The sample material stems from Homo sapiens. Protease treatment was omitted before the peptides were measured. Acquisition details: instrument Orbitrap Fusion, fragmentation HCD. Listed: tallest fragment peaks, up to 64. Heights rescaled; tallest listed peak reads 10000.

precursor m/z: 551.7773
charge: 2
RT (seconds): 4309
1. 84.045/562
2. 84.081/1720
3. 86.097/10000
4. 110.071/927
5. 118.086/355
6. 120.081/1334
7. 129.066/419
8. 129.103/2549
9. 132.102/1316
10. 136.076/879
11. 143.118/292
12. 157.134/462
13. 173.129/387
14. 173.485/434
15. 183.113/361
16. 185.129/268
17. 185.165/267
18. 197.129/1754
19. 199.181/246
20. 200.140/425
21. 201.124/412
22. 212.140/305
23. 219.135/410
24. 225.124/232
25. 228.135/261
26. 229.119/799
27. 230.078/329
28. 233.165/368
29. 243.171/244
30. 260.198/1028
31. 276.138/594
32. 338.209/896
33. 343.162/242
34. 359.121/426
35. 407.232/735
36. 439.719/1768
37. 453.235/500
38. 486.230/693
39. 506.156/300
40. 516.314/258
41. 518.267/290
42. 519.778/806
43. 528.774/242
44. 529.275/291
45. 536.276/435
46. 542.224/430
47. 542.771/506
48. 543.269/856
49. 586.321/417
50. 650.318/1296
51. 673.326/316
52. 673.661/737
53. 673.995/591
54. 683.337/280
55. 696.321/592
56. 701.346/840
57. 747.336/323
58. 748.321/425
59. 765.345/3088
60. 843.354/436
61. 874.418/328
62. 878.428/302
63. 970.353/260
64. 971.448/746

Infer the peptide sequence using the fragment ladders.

The 2+ precursor at m/z 551.7773 corresponds to a neutral mass of 1101.540 Da.

y ladder as read from the C-terminus, with water plus a proton (19.018) as the base:
y1 132.102: +113.084 = L/I
y2 260.198: +128.096 = K
y3 407.232: +147.034 = M(+15.99)
y4 536.276: +129.044 = E
y5 650.318: +114.042 = N
y6 765.345: +115.027 = D
y7 878.428: +113.083 = L/I
End of the y ladder to MH+: 224.12 = an unresolved gap

Take a proton (1.007) as the start and read the b series from the N-terminus:
b ion 225.124: +224.117 = an unresolved gap
b ion 338.209: +113.085 = L/I
b ion 453.235: +115.026 = D
b ion 696.321: +243.086 = perhaps D + Q, or E + N, or G + W (order unknown)
b ion 843.354: +147.033 = M(+15.99)
b ion 971.448: +128.094 = K
From the last b ion to the whole peptide (MH+, less water): 113.09 = L/I

These steps get as far as [224.117 Da]LDNEM[Oxidation]KL, leaving the gaps open. Read L as L or I.

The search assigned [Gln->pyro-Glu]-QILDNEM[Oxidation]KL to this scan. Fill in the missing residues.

224.117: [Gln->pyro-Glu]-QI, 224.116 by calculation
Its calculated mass is 1101.538 Da, and the precursor gives 1101.540.

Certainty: 99%
Explained peaks: [(132.102, "y1"), (260.198, "y2"), (407.232, "y3"), (536.276, "y4"), (650.318, "y5"), (765.345, "y6"), (878.428, "y7"), (439.719, "y7++"), (225.124, "b2"), (338.209, "b3"), (453.235, "b4"), (696.321, "b6"), (843.354, "b7"), (971.448, "b8"), (486.230, "b8++"), (243.171, "y2-NH3"), (518.267, "y4-H2O"), (586.321, "y5-CH4SO"), (701.346, "y6-CH4SO"), (747.336, "y6-H2O"), (748.321, "y6-NH3"), (84.045, "a1"), (197.129, "a2"), (519.778, "p-CH4SO++"), (542.771, "p-H2O++"), (543.269, "p-NH3++"), (201.124, "int(LD-CO)"), (229.119, "int(LD)"), (230.078, "int(DN)"), (276.138, "int(M[Oxidation]K)"), (343.162, "int(LDN)"), (359.121, "int(DNE)"), (506.156, "int(DNEM[Oxidation])"), (84.081, "immonium K-NH3"), (86.097, "immonium L/I")]